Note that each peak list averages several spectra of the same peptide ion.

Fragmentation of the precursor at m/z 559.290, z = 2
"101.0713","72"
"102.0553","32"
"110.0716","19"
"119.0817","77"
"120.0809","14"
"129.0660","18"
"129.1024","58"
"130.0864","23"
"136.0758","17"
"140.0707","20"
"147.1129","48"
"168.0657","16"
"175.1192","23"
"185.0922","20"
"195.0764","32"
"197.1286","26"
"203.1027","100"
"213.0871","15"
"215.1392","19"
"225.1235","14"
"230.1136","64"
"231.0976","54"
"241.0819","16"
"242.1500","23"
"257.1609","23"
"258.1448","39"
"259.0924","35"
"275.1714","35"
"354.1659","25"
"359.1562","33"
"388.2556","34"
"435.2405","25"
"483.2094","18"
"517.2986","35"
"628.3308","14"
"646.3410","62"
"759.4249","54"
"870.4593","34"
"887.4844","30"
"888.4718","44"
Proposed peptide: EAASIEELQK
Confidence in the match: 99%
Lower-ranked matches: none in contention
Modified residues: none
Share of listed intensity explained: 46%
Bonds covered: 6 of 9
Protein match: DNA ligase (ligA, P15042)
Location: 539-548
Fragment assignments:
- y(1), 147.1129
- y(2), 275.1714
- y(3), 388.2556
- y(4), 517.2986
- y(5), 646.3410
- y(6), 759.4249
- b(4), 359.1562
- y(1)-H2O, 129.1024
- y(1)-NH3, 130.0864
- y(2)-H2O, 257.1609
- y(2)-NH3, 258.1448
- y(5)-H2O, 628.3308
- a(1), 102.0553
- AAS internal, 230.1136
- immonium Q, 101.0713

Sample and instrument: This sample is of Escherichia coli origin. Precursors were fragmented using HCD.